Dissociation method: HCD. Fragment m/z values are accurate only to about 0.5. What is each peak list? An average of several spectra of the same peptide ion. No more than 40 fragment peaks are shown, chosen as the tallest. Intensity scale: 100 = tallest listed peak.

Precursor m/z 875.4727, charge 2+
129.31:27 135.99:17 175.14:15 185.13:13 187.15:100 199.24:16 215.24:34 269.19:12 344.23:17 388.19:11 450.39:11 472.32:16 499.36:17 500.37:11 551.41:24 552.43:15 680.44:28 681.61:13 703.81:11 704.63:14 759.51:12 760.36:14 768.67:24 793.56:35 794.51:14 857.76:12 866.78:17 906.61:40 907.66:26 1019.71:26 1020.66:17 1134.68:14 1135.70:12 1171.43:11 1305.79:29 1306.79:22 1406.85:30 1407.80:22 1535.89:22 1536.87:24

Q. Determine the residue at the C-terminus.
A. Lysine, K.

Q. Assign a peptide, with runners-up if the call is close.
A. TIETGNDILLETFRK (99%)

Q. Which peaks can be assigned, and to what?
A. a2 (187.15) | y7 (906.61) | y6 (793.56) | b2 (215.24) | y12 (1406.85) | y11 (1305.79) | y5 (680.44) | y7 isotope (907.66) | y8 (1019.71) | y4 (551.41) | y13++ (768.67) | y13 isotope (1536.87) | y12 isotope (1407.80) | y13 (1535.89) | y11 isotope (1306.79) | precursor-H2O++ (866.78) | b3 (344.23) | y8 isotope (1020.66) | y9 (1134.68) | y6 isotope (794.51) | y5 isotope (681.61) | y13-H2O++ (759.51) | y9 isotope (1135.70) | y12++ (703.81) | y3 (450.39)

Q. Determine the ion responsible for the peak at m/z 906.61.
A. The peak at m/z 906.61 comes from y7, that is, the last 7 residues (LLETFRK), charge 1+.

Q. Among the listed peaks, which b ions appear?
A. b2 and b3.